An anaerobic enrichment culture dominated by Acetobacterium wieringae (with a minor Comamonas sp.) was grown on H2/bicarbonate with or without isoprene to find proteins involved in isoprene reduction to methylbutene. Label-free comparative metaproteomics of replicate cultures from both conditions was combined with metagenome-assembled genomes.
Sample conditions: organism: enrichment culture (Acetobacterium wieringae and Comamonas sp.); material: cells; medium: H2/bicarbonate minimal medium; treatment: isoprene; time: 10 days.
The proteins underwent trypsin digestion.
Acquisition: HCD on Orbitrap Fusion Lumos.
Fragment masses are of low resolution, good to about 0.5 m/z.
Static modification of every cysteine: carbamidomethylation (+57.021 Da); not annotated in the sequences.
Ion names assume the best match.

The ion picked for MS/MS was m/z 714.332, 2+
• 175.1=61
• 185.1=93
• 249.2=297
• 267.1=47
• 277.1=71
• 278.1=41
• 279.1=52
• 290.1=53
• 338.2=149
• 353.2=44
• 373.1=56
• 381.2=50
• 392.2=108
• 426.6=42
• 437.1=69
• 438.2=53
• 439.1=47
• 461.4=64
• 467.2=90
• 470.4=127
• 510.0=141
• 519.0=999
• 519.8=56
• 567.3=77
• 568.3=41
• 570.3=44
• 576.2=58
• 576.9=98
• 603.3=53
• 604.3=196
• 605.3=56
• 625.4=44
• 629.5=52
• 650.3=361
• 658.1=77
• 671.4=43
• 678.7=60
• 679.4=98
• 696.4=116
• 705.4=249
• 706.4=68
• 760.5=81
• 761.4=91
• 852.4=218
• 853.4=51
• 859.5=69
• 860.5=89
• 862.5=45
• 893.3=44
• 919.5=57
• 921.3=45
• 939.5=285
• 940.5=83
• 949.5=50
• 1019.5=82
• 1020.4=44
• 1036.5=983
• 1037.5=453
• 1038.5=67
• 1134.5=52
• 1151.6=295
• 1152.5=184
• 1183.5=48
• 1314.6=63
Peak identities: 175.1 (y1 +R), 338.2 (y2 +Y), 467.2 (y3 +E), 604.3 (y4 +H), 353.2 (y5²⁺ +T), 852.4 (y6 +F), 939.5 (y7 +S), 470.4 (y7²⁺), 1036.5 (y8 +P), 519.0 (y8²⁺), 1151.6 (y9 +D), 1314.6 (y10 +Y), 277.1 (b2 +LY), 392.2 (b3 +D), 1019.5 (y8-NH3), 1134.5 (y9-NH3), 249.2 (a2), 605.3 (y4 iso1), 853.4 (y6 iso1), 940.5 (y7 iso1), 1020.4 (y8-NH3 iso1), 1037.5 (y8 iso1), 1152.5 (y9 iso1)
Top candidate: LYDPSFTHEYR
Probability correct: 99%
Mods: none; Theoretical neutral mass: 1426.6517 Da; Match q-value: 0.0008; Residues whose order the peaks leave open: none